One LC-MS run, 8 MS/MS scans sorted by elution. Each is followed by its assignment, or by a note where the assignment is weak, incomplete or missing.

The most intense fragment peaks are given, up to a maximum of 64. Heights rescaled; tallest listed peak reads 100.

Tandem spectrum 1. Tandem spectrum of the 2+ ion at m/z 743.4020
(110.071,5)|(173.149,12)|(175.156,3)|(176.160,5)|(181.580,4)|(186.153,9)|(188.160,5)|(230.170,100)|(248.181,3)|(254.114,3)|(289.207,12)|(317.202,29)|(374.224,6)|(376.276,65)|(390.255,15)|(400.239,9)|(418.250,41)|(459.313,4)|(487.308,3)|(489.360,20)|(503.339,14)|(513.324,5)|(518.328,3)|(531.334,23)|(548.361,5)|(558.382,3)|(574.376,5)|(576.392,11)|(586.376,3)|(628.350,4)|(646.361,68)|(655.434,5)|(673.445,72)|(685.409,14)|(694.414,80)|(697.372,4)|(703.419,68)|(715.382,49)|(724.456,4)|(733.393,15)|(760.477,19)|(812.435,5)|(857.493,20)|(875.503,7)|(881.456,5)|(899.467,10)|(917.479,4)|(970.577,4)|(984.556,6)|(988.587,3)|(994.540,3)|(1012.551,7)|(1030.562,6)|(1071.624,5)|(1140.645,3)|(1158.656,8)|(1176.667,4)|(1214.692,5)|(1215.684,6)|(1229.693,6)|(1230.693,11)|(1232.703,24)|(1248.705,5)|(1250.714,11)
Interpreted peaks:
376.276 → y1
489.360 → y2
576.392 → y3
673.445 → y4
317.202 → b1
418.250 → b2
531.334 → b3
646.361 → b4
558.382 → y3-H2O
655.434 → y4-H2O
857.493 → y6-H3PO4
970.577 → y7-H3PO4
1071.624 → y8-H3PO4
400.239 → b2-H2O
513.324 → b3-H2O
628.350 → b4-H2O
715.382 → b5-H3PO4
812.435 → b6-H3PO4
899.467 → b7-H3PO4
1012.551 → b8-H3PO4
289.207 → a1
390.255 → a2
503.339 → a3
694.414 → p-H3PO4^2
230.170 → whole tag
Rank 1: [+229.1629]-STIDS[+79.9663]PSIK[+229.1629], high

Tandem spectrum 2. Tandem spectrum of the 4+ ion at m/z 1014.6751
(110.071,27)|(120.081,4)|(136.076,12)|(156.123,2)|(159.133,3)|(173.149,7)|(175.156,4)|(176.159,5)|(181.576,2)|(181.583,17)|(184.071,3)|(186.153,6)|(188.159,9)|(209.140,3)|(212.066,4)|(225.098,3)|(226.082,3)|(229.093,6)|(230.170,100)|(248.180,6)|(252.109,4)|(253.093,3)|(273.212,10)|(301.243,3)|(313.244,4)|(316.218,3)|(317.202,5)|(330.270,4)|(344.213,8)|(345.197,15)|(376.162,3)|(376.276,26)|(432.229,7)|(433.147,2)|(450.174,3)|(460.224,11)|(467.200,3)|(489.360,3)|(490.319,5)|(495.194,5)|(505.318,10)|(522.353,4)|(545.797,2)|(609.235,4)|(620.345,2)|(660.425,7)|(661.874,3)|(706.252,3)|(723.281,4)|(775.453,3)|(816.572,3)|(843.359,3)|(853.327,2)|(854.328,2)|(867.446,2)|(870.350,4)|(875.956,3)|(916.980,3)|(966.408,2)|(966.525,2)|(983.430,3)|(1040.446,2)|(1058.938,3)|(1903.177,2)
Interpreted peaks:
376.276 → y1
505.318 → y2
620.345 → y3
495.194 → b4
609.235 → b5
723.281 → b6
870.350 → b7
983.430 → b8
226.082 → b2-H2O
706.252 → b6-NH3
853.327 → b7-NH3
966.408 → b8-NH3
467.200 → a4
376.162 → int. NNF
110.071 → imm(H)
120.081 → imm(F)
136.076 → imm(Y)
230.170 → whole tag
854.328 → b7-NH3 isotope
Rank 1: [+42.0106]-SNNHNNFIYC[+57.0215]S[+79.9663]GTEDDHVNNAET[+79.9663]GGK[+229.1629]EDEK[+229.1629], very low; [+42.0106]-SNNHNNFIYC[+57.0215]S[+79.9663]GT[+79.9663]EDDHVNNAETGGK[+229.1629]EDEK[+229.1629], very low; [+42.0106]-SNNHNNFIYC[+57.0215]SGT[+79.9663]EDDHVNNAET[+79.9663]GGK[+229.1629]EDEK[+229.1629], very low; [+42.0106]-SNNHNNFIY[+79.9663]C[+57.0215]S[+79.9663]GTEDDHVNNAETGGK[+229.1629]EDEK[+229.1629], very low
Localization is not certain.

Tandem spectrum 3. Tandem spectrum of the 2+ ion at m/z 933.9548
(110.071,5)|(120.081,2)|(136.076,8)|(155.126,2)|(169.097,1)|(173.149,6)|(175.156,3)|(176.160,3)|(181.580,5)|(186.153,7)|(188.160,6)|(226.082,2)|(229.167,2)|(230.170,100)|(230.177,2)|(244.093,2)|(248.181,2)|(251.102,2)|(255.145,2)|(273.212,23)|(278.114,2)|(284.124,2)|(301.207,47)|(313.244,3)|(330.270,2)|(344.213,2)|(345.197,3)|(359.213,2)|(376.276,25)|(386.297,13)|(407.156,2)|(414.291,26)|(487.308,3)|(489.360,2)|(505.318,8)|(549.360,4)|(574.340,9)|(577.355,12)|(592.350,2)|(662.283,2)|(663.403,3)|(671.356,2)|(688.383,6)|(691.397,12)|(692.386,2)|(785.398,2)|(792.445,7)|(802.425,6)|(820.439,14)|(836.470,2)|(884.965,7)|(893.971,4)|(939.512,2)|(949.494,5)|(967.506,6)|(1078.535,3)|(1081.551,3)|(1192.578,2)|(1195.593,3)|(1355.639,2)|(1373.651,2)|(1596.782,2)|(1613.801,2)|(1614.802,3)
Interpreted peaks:
376.276 → y1
505.318 → y2
301.207 → b1
414.291 → b2
577.355 → b3
691.397 → b4
820.439 → b5
967.506 → b6
1081.551 → b7
1195.593 → b8
487.308 → y2-H2O
574.340 → y3-H3PO4
688.383 → y4-H3PO4
1078.535 → y7-H3PO4
1192.578 → y8-H3PO4
1355.639 → y9-H3PO4
802.425 → b5-H2O
949.494 → b6-H2O
273.212 → a1
386.297 → a2
549.360 → a3
663.403 → a4
792.445 → a5
939.512 → a6
884.965 → p-H3PO4^2
226.082 → int. NE-H2O
244.093 → int. NE
278.114 → int. YN
407.156 → int. YNE
120.081 → imm(F)
136.076 → imm(Y)
230.170 → whole tag
Rank 1: [+229.1629]-AIYNEFNNS[+79.9663]EK[+229.1629], high

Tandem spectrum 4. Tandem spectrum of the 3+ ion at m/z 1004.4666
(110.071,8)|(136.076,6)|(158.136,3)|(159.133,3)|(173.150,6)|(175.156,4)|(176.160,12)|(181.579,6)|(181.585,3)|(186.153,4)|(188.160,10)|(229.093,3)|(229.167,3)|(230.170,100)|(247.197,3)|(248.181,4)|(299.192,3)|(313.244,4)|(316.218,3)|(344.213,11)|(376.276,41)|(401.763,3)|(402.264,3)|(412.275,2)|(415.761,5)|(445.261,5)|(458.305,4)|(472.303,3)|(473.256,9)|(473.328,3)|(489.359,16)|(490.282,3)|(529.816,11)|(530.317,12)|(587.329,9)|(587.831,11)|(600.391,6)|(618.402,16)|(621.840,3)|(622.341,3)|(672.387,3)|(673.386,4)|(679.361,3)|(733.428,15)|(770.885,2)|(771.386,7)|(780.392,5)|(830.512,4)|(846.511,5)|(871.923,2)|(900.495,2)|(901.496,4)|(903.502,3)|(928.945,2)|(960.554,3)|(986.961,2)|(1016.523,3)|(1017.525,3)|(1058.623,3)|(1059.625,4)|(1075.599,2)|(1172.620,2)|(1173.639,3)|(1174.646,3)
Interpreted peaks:
376.276 → y1
489.359 → y2
618.402 → y3
733.428 → y4
846.511 → y5
960.554 → y6
344.213 → b1
473.256 → b2
830.512 → b3
415.761 → b3^2
472.303 → b4^2
1058.623 → b5
529.816 → b5^2
587.329 → b6^2
600.391 → y3-H2O
621.840 → b7-H3PO4^2
316.218 → a1
445.261 → a2
230.170 → whole tag
530.317 → b5^2 isotope
587.831 → b6^2 isotope
622.341 → b7-H3PO4^2 isotope
Rank 1: [+229.1629]-NEK[+229.1629]IDDS[+79.9663]NSDS[+79.9663]NNNIDELK[+229.1629], low; [+229.1629]-NEK[+229.1629]IDDS[+79.9663]NS[+79.9663]DSNNNIDELK[+229.1629], low
Localization is not certain.

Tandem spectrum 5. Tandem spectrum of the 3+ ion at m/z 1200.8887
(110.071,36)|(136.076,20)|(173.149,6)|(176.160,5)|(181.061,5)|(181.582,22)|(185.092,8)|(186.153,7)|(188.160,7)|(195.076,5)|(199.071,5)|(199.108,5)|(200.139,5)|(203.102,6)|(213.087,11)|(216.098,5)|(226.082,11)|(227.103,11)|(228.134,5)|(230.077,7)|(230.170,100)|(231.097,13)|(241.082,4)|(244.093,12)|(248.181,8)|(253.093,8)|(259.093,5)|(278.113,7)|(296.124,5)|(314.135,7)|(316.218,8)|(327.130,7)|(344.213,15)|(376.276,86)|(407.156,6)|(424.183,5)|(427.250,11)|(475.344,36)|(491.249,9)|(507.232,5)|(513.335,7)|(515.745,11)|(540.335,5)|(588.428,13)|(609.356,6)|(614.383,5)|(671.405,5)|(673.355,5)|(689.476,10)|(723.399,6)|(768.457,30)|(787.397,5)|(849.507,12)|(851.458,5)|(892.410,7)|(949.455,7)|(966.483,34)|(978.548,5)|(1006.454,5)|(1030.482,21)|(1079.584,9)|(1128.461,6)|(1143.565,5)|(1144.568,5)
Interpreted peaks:
376.276 → y1
475.344 → y2
588.428 → y3
689.476 → y4
849.507 → y5
978.548 → y6
344.213 → b1
491.249 → b2
1128.461 → b7
427.250 → b2-CH4SO
540.335 → b3-CH4SO
673.355 → b4-H3PO4
787.397 → b5-H3PO4
1030.482 → b7-H3PO4
1143.565 → b8-H3PO4
316.218 → a1
407.156 → int. YNE
136.076 → imm(Y)
230.170 → whole tag
1144.568 → b8-H3PO4 isotope
Rank 1: [+229.1629]-NM[+15.9949]LS[+79.9663]NQDIYNETENINDSTTEC[+57.0215]TIVK[+229.1629], high

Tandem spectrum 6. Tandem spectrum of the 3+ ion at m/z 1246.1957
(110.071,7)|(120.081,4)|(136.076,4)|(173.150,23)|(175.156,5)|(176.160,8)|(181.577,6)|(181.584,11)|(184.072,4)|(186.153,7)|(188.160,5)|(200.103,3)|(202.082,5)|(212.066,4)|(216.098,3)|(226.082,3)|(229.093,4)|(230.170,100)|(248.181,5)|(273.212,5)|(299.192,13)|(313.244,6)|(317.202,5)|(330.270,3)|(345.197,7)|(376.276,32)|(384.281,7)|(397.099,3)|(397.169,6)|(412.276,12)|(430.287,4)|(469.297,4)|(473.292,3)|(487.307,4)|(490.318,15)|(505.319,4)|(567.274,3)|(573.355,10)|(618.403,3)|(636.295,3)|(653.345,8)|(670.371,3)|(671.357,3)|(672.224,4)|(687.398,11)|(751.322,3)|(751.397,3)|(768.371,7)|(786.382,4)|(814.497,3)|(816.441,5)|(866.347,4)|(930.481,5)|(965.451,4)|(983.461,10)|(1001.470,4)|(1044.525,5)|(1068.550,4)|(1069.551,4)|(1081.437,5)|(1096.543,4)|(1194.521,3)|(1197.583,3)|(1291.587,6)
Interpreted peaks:
376.276 → y1
490.318 → y2
751.397 → y4
397.169 → b1
567.274 → b3
473.292 → y2-NH3
573.355 → y3-CH4SO
687.398 → y4-CH4SO
816.441 → y5-CH4SO
930.481 → y6-CH4SO
1044.525 → y7-CH4SO
1291.587 → y9-CH4SO
412.276 → b2-H3PO4
469.297 → b3-H3PO4
636.295 → b4-H2O
671.357 → b5-H3PO4
751.322 → b5-H2O
786.382 → b6-H3PO4
866.347 → b6-H2O
1081.437 → b8-H3PO4
1194.521 → b9-H3PO4
120.081 → imm(F)
230.170 → whole tag
Rank 1: [+229.1629]-S[+79.9663]IGSDDT[+79.9663]NILSAQNSNNNFSC[+57.0215]NNENM[+15.9949]NK[+229.1629], very low; [+229.1629]-S[+79.9663]IGSDDTNILSAQNSNNNFS[+79.9663]C[+57.0215]NNENM[+15.9949]NK[+229.1629], very low; [+229.1629]-S[+79.9663]IGSDDTNILS[+79.9663]AQNSNNNFSC[+57.0215]NNENM[+15.9949]NK[+229.1629], very low; [+229.1629]-S[+79.9663]IGSDDTNILSAQNS[+79.9663]NNNFSC[+57.0215]NNENM[+15.9949]NK[+229.1629], very low
Localization is not certain.

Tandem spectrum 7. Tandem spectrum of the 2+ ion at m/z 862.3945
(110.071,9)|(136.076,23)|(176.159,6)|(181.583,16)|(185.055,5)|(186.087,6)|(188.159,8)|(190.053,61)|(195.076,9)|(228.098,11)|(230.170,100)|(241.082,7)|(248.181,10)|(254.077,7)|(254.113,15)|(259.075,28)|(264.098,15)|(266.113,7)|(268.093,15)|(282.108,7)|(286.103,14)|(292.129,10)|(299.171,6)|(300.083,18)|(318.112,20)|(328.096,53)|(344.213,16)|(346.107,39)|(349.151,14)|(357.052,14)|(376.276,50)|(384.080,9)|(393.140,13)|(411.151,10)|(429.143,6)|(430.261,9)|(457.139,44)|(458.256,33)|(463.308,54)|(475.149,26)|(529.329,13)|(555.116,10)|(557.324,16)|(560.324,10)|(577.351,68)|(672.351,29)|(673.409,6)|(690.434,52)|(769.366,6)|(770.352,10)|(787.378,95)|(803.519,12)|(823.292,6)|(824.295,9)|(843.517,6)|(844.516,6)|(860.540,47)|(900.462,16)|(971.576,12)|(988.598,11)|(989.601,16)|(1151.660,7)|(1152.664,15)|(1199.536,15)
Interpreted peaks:
376.276 → y1
463.308 → y2
577.351 → y3
690.434 → y4
803.519 → y5
860.540 → y6
988.598 → y7
1151.660 → y8
190.053 → b1
357.052 → b2
560.324 → y3-NH3
673.409 → y4-NH3
843.517 → y6-NH3
971.576 → y7-NH3
259.075 → b2-H3PO4
346.107 → b3-H3PO4
475.149 → b4-H3PO4
555.116 → b4-H2O
823.292 → b7-H3PO4
186.087 → int. QG
292.129 → int. YQ
299.171 → int. QGL
349.151 → int. YQG
384.080 → int. S[+79.9663]SE
136.076 → imm(Y)
230.170 → whole tag
Rank 1: [+42.0106]-M[+15.9949]S[+79.9663]SEYQGLLNSK[+229.1629], high

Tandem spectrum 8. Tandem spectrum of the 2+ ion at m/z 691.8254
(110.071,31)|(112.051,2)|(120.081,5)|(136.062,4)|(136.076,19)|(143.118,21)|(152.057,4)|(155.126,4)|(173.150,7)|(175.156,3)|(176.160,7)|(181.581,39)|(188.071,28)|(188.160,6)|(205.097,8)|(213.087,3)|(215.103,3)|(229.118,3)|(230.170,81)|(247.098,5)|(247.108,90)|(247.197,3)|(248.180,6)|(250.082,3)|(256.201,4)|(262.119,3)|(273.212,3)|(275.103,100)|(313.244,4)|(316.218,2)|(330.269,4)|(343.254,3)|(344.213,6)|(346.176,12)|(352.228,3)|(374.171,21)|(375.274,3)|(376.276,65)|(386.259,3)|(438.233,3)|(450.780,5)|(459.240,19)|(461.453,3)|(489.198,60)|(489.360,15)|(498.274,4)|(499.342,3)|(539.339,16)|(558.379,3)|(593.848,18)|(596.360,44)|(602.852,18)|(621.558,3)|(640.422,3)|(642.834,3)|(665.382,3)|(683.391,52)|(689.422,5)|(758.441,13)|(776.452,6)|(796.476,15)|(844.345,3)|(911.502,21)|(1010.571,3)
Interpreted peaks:
376.276 → y1
539.339 → y2
596.360 → y3
683.391 → y4
796.476 → y5
911.502 → y6
1010.571 → y7
665.382 → y4-H2O
275.103 → b2-H3PO4
374.171 → b3-H3PO4
489.198 → b4-H3PO4
642.834 → p-H3PO4^2
215.103 → int. VD
229.118 → int. DL
136.076 → imm(Y)
230.170 → whole tag
Rank 1: [+42.0106]-S[+79.9663]YVDLSGYK[+229.1629], high

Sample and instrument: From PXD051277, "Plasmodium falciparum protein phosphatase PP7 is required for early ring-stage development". Derived from Plasmodium falciparum 3D7. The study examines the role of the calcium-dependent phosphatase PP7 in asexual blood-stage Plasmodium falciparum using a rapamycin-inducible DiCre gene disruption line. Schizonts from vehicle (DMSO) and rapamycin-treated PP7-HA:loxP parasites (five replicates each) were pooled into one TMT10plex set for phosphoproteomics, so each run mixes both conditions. Conditions of this sample: strain: 3D7 DiCre PP7-HA:loxP; material: schizonts (saponin-lysed parasite pellet); medium: RPMI 1640 with Albumax II in human erythrocytes; extract: SMOAC phosphopeptide enrichment, basic reversed-phase fractionation; tmt channels: vehicle (DMSO) vs rapamycin-induced PP7 disruption, 5 each; fraction: fraction 4. Proteolysis was carried out with trypsin. Acquisition details: instrument Orbitrap Eclipse, fragmentation HCD.